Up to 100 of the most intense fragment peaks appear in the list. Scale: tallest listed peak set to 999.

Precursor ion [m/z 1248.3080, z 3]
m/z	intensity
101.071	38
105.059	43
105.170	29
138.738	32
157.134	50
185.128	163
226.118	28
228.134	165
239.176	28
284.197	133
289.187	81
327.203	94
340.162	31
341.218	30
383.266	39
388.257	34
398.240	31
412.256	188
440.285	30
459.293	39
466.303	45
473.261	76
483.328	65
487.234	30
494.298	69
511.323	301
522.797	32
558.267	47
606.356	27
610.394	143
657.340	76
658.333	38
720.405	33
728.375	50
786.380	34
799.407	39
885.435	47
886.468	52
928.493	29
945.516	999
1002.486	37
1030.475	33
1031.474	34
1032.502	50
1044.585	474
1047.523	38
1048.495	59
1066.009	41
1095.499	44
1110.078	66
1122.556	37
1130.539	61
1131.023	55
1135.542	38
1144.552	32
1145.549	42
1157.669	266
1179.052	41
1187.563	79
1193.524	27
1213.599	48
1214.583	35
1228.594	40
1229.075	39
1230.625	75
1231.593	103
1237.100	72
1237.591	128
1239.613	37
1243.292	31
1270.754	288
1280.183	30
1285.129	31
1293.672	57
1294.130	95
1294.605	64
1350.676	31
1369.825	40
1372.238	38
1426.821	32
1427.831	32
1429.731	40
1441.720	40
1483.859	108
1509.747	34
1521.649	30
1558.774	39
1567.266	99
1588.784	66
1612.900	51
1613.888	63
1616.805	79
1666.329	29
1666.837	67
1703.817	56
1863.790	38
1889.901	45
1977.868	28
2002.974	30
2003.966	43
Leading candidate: ALVQVVN(+0.98)C(+57.02)N(+0.98)GERVFDGELQEGGVLIVPQNFAVAAK
Match confidence: very strong, 99%
Modifications: deamidation on N7, carbamidomethylation on C8 and deamidation on N9
Elemental formula: C165H264N44O53S
Calculated monoisotopic mass: 3741.9036 Da
Share of listed intensity explained: 72%
Bonds covered: 24 of 34
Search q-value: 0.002
Order not fixed by the main ion series: A1-L2, G10-V13, G16-L18, P27-Q28, A33-K35
Peak identities: 101.071 (imm(Q)); 157.134 (a2); 185.128 (b2); 226.118 (int. PQ); 228.134 (int. VQ); 284.197 (b3); 289.187 (y3); 327.203 (int. VQV); 340.162 (int. PQN); 341.218 (int. LVQ); 383.266 (int. GVLI); 388.257 (y4); 412.256 (b4); 440.285 (int. LVQV); 459.293 (y5); 473.261 (y9++); 483.328 (a5); 487.234 (int. PQNF); 494.298 (b5-NH3); 511.323 (b5); 522.797 (y10++); 558.267 (int. PQNFA); 606.356 (y6); 610.394 (b6); 657.340 (int. PQNFAV); 720.405 (y7); 786.380 (b14-NH3++); 928.493 (y9-NH3); 945.516 (y9); 1044.585 (y10); 1066.009 (b19++); 1130.539 (b20++); 1157.669 (y11); 1179.052 (b22-NH3++); 1187.563 (b22++); 1237.100 (b23++); 1270.754 (y12); 1285.129 (b24-NH3++); 1369.825 (y13); 1372.238 (y26++); 1429.731 (y27++); 1441.720 (b13); 1483.859 (y15); 1509.747 (y28++); 1558.774 (y29-NH3++); 1567.266 (y29++); 1588.784 (b14); 1612.900 (y16); 1616.805 (y30++); 1666.329 (y31++); 1666.837 (y31++ M+1); 1703.817 (b15); 2002.974 (b18); 2003.966 (b18 M+1)

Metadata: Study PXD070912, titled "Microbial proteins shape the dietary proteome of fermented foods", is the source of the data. Recorded for this sample: material: tempeh; extract: SDS lysate, S-Trap tryptic peptides. The digesting enzyme was trypsin. Fragmentation was carried out by HCD, with Orbitrap Exploris 480 as the instrument.